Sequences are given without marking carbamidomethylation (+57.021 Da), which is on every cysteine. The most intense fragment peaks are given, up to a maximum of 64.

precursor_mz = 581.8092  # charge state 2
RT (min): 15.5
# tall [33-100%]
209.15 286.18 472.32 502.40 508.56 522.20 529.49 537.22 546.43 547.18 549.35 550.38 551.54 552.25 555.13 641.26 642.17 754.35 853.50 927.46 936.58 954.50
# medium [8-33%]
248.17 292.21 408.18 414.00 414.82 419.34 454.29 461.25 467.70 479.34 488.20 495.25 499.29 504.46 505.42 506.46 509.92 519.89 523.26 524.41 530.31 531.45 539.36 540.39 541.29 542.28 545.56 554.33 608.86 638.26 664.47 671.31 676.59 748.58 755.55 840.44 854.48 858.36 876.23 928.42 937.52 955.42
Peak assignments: b2 at 209.15, b3-H2O at 292.21, y4 at 499.29, b5 at 522.20, y10 2+ at 546.43, y6 at 641.26, b7 at 664.47, y7 at 754.35, y7 iso1 at 755.55, y8 at 853.50, y8 iso1 at 854.48, y9 at 954.50, y9 iso1 at 955.42
ID: AHTVLAASCAR[+6.0201], very strong, 99%
Theoretical neutral mass: 1161.6020 Da; Mass error: +1.6 ppm; Matched intensity: 29%; Backbone bonds with an ion: 6 of 10; From protein: Protein THEM6 (THEM6, Q8WUY1); Observed mass: 1161.604 Da; Residues the ladder does not order: S8-R11

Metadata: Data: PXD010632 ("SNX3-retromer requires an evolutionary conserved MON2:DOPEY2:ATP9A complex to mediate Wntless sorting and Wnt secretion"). The specimen is from Homo sapiens. The sample: strain: RPE-1; material: cell lysate; extract: GFP nanotrap immunoprecipitation; silac channels: GFP (light), GFP-SNX3 (medium), GFP-SNX12 (heavy). The enzyme used for digestion was trypsin. MS2 spectra: CID, acquired on LTQ Orbitrap Velos. The fragment scans are low resolution (about ±0.5 m/z).